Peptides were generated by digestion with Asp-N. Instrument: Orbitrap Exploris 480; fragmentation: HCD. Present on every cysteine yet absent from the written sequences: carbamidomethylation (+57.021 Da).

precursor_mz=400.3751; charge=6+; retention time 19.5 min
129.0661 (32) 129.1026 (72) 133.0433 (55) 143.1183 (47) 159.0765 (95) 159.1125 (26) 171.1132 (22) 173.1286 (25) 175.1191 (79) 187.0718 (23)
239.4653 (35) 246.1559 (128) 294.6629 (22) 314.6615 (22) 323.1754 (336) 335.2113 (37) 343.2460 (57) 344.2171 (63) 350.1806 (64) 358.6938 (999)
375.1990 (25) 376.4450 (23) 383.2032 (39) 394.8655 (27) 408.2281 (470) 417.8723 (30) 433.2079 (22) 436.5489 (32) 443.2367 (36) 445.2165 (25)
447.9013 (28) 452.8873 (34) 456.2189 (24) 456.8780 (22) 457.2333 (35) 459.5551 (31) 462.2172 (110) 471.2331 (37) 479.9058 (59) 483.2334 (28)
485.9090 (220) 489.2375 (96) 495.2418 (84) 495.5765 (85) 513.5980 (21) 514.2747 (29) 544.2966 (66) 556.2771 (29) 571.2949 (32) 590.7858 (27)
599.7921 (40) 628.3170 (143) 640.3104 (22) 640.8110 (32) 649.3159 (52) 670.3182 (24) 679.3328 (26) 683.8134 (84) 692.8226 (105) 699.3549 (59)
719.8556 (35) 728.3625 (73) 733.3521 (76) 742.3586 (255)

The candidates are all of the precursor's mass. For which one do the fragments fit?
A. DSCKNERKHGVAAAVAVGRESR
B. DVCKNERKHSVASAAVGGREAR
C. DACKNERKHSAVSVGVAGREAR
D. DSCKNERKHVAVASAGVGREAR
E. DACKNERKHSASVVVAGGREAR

Option E: DACKNERKHSASVVVAGGREAR. Looking at matched b and y ions, we get 1 for A, 6 for B, 10 for C, 5 for D and 14 for E.

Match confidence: very strong, 99%
Assigned peaks: 175.1191: y1, 246.1559: y2, 375.1990: y3, 294.6629: y5++, 323.1754: y6++, 358.6938: y7++, 239.4653: y7+++, 408.2281: y8++, 187.0718: b2, 433.2079: b11+++, 692.8226: b12++, 462.2172: b12+++, 742.3586: b13++, 495.2418: b13+++, 514.2747: y4-NH3, 571.2949: y5-NH3, 628.3170: y6-NH3, 314.6615: y6-NH3++, 699.3549: y7-NH3, 350.1806: y7-NH3++, 683.8134: b12-H2O++, 733.3521: b13-H2O++, 159.0765: a2, 129.0661: AG internal, 143.1183: VA-CO internal, 171.1132: VA internal, 133.0433: C(cam) immonium, 495.5765: b13+++ iso1